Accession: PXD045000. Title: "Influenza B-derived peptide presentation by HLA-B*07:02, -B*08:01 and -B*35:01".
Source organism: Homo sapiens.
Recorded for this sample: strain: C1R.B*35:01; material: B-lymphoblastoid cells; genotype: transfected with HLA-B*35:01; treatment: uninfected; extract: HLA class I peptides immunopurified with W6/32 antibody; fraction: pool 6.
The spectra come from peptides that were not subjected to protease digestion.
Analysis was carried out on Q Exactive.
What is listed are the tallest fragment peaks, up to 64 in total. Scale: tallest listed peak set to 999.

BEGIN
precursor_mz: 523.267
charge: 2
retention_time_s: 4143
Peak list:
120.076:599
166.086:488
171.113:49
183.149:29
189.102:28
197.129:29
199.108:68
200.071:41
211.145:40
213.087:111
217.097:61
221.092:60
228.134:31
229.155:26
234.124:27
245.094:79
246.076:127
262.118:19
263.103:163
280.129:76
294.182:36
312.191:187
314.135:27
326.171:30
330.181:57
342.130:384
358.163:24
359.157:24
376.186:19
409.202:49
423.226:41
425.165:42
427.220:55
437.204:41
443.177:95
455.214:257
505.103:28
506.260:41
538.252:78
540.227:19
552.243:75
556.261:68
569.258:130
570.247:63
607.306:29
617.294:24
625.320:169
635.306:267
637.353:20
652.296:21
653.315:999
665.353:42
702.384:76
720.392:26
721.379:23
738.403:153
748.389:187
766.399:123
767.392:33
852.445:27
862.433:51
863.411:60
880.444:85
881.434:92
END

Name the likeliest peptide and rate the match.
  TPLPDELNF (99%)

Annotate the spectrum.
166.086 -> y1 +F; 280.129 -> y2 +N; 199.108 -> b2 +TP; 312.191 -> b3 +L; 653.315 -> b6 +PDE; 766.399 -> b7 +L; 880.444 -> b8 +N; 262.118 -> y2-H2O; 263.103 -> y2-NH3; 376.186 -> y3-NH3; 294.182 -> b3-H2O; 506.260 -> b5-H2O; 635.306 -> b6-H2O; 748.389 -> b7-H2O; 862.433 -> b8-H2O; 863.411 -> b8-NH3; 171.113 -> a2; 625.320 -> a6; 738.403 -> a7; 852.445 -> a8; 183.149 -> internal PL-CO; 211.145 -> internal PL; 213.087 -> internal PD; 228.134 -> internal LN; 326.171 -> internal LPD; 342.130 -> internal PDE; 358.163 -> internal DEL; 423.226 -> internal PLPD; 455.214 -> internal LPDE; 569.258 -> internal PDELN; 665.353 -> internal PLPDEL